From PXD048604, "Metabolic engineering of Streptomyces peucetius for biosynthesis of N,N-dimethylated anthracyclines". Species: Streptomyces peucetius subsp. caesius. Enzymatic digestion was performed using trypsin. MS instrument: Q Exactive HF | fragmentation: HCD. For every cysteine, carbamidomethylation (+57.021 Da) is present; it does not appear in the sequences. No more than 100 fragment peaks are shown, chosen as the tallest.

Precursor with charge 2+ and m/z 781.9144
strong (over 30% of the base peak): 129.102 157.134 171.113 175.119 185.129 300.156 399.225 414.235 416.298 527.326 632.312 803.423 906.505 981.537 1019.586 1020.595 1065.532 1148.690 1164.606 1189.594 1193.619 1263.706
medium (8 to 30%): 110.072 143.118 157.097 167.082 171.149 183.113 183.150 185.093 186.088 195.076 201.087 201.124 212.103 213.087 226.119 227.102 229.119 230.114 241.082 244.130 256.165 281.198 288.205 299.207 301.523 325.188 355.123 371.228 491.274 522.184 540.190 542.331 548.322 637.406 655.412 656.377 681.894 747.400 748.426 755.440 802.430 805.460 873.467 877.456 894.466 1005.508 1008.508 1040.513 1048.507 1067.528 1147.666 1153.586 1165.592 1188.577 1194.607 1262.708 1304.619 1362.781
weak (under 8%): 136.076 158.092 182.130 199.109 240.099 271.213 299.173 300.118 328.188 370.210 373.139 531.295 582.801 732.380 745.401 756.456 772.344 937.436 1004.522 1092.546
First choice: VAEVVGNFDTDLRK
Estimated probability: 99%
Mods: none | Monoisotopic mass: 1561.8100 Da | Mass error: +2.7 ppm | Share of listed intensity explained: 27% | Bonds covered: 9 of 13 | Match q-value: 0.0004 | Measured neutral mass: 1561.814 Da | Order not shown by the fragments: D9-D11, L12-K14
Peaks accounted for: {"y1-H2O": 129.102, "a2": 143.118, "b2": 171.113, "internal VVG": 256.165, "b3": 300.156, "internal EVV": 328.188, "internal VVGN": 370.210, "a4": 371.228, "b4": 399.225, "y3": 416.298, "y10++": 582.801, "y13++": 732.380, "y6": 747.400, "y7": 894.466, "y8": 1008.508, "y9-NH3": 1048.507, "y9": 1065.532, "y10": 1164.606}